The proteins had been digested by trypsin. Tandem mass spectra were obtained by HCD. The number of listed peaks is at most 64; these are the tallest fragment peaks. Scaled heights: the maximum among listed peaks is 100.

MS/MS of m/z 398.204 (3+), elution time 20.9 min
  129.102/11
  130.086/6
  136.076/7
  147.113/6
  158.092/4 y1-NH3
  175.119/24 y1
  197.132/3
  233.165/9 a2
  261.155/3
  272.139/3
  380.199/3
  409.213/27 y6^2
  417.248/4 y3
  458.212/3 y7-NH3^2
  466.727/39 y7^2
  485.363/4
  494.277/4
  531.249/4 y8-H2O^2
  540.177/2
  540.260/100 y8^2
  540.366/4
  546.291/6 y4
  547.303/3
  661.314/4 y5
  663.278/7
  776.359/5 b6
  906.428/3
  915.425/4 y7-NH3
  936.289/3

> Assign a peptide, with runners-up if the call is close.
LFDRDEIER
Est. probability: 0.99

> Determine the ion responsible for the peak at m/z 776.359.
Assignment for m/z 776.359: b6, i.e. the first 6 residues (LFDRDE), charge 1+.

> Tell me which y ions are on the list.
y1, y3, y4, y5, y6, y7 and y8.